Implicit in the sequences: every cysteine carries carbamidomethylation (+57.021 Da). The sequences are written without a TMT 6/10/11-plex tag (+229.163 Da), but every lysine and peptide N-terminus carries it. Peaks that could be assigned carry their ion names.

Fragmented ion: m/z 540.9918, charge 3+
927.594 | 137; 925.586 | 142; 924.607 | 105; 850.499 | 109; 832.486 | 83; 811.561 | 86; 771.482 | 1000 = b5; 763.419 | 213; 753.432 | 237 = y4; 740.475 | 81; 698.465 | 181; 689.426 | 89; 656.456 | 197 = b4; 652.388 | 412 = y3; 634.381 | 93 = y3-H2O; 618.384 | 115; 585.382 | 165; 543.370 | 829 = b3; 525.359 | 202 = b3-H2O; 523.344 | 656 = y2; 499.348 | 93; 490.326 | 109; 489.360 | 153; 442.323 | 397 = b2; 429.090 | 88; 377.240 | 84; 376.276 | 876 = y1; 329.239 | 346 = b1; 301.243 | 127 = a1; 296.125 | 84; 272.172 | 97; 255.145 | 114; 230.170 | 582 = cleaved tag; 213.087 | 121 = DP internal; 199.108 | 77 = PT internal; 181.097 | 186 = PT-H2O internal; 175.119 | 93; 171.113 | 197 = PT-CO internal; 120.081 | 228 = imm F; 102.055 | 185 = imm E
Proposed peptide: VLTIDPTEFK, 99%
Mods: only the fixed ones | Monoisotopic mass: 1619.9540 Da | Precursor mass error: -0.3 ppm | Share of listed intensity explained: 74% | Bond coverage: 9 of 9 | Source protein: Coatomer subunit alpha (Copa, G3V6T1) | Position in protein: 592-601 | Measured neutral mass: 1619.954 Da | Stretches of unproven order: none

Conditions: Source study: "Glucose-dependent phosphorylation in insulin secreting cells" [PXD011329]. Organism: Rattus norvegicus. Conditions of this sample: strain: INS-1E; material: cell lysate; medium: Krebs-Ringer bicarbonate HEPES buffer; multiplexed conditions: high glucose 16.7 mM and low glucose 2.5 mM at 5, 30 and 60 min. enzyme=trypsin. MS used: LTQ Orbitrap Elite.